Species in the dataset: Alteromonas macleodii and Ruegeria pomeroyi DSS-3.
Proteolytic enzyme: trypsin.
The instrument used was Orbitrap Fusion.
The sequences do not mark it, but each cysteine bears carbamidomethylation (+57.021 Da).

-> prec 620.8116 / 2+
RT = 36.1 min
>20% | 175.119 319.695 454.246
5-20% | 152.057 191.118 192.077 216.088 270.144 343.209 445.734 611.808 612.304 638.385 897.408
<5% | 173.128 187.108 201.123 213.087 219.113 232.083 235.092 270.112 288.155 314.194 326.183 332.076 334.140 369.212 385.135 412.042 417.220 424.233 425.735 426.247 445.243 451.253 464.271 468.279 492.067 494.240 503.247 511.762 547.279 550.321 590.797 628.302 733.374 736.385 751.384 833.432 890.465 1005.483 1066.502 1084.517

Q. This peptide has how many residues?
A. Its length is 11 residues.

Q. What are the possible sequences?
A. FADGPDAVHRR
Reliability: 99%
Runners-up: nothing close

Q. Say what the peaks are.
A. 175.119 (y(1)); 468.279 (y(3)); 638.385 (y(5)); 319.695 (y(5) 2+); 425.735 (y(7) 2+); 454.246 (y(8) 2+); 511.762 (y(9) 2+); 547.279 (y(10) 2+); 219.113 (b(2)); 334.140 (b(3)); 1066.502 (b(10)); 314.194 (y(2)-NH3); 451.253 (y(3)-NH3); 550.321 (y(4)-NH3); 736.385 (y(6)-NH3); 833.432 (y(7)-NH3); 417.220 (y(7)-NH3 2+); 890.465 (y(8)-NH3); 445.243 (y(8)-H2O 2+); 445.734 (y(8)-NH3 2+); 1005.483 (y(9)-NH3); 503.247 (y(9)-NH3 2+); 191.118 (a(2)); 611.808 (p-H2O 2+); 612.304 (p-NH3 2+); 213.087 (internal PD); 385.135 (internal DGPD); 464.271 (internal AVHR)

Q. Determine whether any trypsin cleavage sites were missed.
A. Total missed: 1 (after R10).

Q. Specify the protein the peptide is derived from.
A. Acyl-CoA dehydrogenase family protein (SPO0879, Q5LV23, Ruegeria pomeroyi), residues 386 to 396.

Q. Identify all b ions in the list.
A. b2, b3 and b10.

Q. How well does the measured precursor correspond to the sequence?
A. The m/z should be 620.8127 in theory, so the error is -1.8 ppm.